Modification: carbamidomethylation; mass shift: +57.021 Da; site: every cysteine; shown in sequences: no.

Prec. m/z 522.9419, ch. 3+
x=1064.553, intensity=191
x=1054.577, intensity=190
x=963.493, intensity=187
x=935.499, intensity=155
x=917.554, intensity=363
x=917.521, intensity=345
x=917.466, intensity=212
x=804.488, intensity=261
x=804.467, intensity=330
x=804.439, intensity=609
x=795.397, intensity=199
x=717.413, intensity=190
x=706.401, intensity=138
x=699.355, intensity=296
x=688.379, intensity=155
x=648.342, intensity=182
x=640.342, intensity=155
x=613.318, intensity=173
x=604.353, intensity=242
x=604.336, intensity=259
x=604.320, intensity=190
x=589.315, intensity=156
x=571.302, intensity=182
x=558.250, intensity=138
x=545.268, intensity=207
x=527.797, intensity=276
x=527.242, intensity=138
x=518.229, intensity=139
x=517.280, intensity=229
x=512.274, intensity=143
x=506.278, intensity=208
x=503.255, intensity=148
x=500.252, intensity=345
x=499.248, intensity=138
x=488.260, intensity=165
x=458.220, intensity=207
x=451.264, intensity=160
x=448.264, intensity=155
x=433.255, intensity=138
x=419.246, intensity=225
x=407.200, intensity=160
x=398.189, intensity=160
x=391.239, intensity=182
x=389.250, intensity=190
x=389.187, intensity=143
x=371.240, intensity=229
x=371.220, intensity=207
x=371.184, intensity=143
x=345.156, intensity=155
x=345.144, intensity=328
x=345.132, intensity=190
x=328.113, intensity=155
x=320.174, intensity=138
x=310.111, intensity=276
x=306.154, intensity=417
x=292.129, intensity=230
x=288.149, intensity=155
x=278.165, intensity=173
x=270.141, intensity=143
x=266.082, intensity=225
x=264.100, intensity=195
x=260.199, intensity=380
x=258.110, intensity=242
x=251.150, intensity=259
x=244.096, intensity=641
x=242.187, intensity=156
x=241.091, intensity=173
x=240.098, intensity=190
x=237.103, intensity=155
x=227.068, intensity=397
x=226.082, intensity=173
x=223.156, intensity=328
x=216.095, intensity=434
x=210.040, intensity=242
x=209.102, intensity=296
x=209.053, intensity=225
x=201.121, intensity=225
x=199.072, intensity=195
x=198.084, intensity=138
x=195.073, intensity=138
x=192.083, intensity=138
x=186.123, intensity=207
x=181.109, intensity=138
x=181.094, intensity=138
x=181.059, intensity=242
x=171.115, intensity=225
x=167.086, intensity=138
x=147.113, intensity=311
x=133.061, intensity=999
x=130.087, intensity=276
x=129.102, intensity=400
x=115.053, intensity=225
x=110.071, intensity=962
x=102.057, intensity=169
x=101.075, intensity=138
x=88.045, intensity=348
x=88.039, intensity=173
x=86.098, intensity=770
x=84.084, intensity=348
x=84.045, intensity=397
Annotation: 84.045 = imm E-H2O | 86.098 = imm L/I | 88.039 = a1 | 102.057 = imm E | 110.071 = imm H | 129.102 = y1-H2O | 130.087 = y1-NH3 | 147.113 = y1 | 216.095 = a2 | 226.082 = b2-H2O | 227.068 = b2-NH3 | 242.187 = y2-H2O | 244.096 = b2 | 260.199 = y2 | 328.113 = b3-NH3 | 345.144 = b3 | 527.797 = y9²⁺ | 604.336 = y5 | 717.413 = y6 | 804.439 = y7 | 917.521 = y8 | 935.499 = a9 | 963.493 = b9 | 1054.577 = y9
Leading candidate: DQTPAHLSLSQELK (99%)
Modified residues: none | Formula: C67H111N19O24 | Mass error: -0.7 ppm | Intensity explained: 34% | Bonds covered: 9 of 13 | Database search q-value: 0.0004 | Source protein: Iron-sulfur cluster assembly protein SufD (sufD, O32165) | Protein positions: 97-110 | Precursor neutral mass: 1565.804 Da

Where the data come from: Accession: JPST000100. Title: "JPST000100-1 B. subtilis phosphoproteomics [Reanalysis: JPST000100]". The sample was obtained from Bacillus subtilis. Sample conditions: extract: phosphopeptide enrichment. Digested with trypsin. Tandem mass spectra were obtained on TripleTOF 5600.